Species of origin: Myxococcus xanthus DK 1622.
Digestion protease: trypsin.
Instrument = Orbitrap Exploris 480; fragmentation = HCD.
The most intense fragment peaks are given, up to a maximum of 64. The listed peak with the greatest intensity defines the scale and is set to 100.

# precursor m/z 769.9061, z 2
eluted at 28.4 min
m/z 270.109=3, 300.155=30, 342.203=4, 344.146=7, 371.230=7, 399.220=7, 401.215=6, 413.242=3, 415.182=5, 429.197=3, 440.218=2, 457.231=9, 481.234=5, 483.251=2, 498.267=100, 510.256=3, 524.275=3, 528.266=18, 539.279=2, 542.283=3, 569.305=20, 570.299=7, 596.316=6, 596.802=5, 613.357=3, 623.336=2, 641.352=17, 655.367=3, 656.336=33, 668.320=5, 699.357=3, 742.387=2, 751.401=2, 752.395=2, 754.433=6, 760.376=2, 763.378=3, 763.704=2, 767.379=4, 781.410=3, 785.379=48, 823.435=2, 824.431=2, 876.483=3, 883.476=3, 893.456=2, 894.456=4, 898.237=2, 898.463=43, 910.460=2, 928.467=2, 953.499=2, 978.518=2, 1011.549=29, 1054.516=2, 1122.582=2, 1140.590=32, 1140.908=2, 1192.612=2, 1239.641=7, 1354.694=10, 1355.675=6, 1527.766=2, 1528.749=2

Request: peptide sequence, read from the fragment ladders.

Precursor m/z 769.9061 at 2+ works out to 1537.798 Da neutral mass.

The y series goes from the C-terminus, and its starting value is water plus a proton (19.018):
y? 401.215: +382.197 = a gap, left open
y? 498.267: +97.052 = P
y? 569.305: +71.038 = A
y? 656.336: +87.031 = S
y? 785.379: +129.043 = E
y? 898.463: +113.084 = L/I
y? 1011.549: +113.086 = L/I
y? 1140.590: +129.041 = E
y? 1354.694: +214.104 = possibly D + V (order not shown)
MH+ exceeds the last y ion by 184.11, corresponding to possibly A + L/I (order not shown)

b-ion series, N-terminus onward, starting at 1.007 (a proton):
b? 300.155: +299.148 = possibly L/I + W (order not shown)
b? 399.220: +99.065 = V
b? 528.266: +129.046 = E
b? 641.352: +113.086 = L/I
b? 754.433: +113.081 = L/I
b? 883.476: +129.043 = E

Joining the ladders at b 300.155 and y 1354.694: 115.04 = D

These steps get as far as <184.11>DVELLESAP<382.197>, leaving the gaps open. L = Leu or Ile.

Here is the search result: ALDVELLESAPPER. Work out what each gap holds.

184.11 Da is AL, whose residues add up to 184.121.
382.197 Da is PER, whose residues add up to 382.196.
The peptide's calculated mass is 1537.799 Da.

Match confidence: 99%
Peaks accounted for: y3+ at 401.22; y4+ at 498.27; y5+ at 569.31; y6+ at 656.34; y7+ at 785.38; y8+ at 898.46; y9+ at 1011.55; y10+ at 1140.59; y12+ at 1354.69; b3+ at 300.16; b4+ at 399.22; b5+ at 528.27; b6+ at 641.35; b7+ at 754.43; b8+ at 883.48; y10-H2O+ at 1122.58; b5-H2O+ at 510.26; b6-H2O+ at 623.34; a4+ at 371.23; a6+ at 613.36; int(VEL) at 342.20; int(DVE) at 344.15; int(LDVE) at 457.23